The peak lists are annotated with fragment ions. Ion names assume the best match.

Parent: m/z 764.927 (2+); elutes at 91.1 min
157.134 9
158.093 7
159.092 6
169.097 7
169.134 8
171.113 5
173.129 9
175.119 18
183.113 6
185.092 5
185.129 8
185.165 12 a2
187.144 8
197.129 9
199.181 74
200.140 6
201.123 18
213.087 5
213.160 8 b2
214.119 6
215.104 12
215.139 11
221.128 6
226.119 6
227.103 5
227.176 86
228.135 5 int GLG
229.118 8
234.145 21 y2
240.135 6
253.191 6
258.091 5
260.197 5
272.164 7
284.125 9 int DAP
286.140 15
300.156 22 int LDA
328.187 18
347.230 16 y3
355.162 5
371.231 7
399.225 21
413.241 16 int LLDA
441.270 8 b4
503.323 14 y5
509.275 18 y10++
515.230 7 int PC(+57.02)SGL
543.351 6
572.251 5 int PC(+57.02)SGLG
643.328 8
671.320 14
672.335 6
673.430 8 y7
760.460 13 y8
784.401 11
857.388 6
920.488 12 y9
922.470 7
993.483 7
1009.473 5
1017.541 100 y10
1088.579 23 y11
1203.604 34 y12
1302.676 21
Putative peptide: VLLDAPC(+57.02)SGLGVLSK (prob. 50%); VLLDAPC(+57.02)SGLGVISK (prob. 50%)

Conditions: Enzyme: trypsin. Spectra were acquired on Q Exactive.